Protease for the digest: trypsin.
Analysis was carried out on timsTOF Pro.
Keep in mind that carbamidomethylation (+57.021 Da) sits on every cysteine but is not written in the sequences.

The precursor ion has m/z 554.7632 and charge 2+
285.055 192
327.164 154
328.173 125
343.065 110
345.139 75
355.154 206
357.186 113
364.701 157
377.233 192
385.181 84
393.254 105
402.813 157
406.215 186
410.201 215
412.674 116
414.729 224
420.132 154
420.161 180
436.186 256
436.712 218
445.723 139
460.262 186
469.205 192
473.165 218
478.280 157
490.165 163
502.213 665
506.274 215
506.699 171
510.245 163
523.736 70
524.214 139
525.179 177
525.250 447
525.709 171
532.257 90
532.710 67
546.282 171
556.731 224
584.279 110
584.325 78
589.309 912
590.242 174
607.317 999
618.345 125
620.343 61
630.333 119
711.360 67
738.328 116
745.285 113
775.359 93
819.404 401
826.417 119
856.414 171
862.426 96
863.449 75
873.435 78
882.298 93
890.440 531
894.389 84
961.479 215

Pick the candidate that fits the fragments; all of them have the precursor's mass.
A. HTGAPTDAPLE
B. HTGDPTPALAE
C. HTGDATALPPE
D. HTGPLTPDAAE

It is D, HTGPLTPDAAE. How many b and y ions match? 1 for A, 3 for B, 1 for C and 8 for D.

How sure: confident, 98%
What each peak is:
410.201 → b8 2+
436.712 → b9-H2O 2+
445.723 → b9 2+
478.280 → a5
502.213 → y5
506.274 → b5
589.309 → b6-H2O
607.317 → b6
819.404 → b8
890.440 → b9
961.479 → b10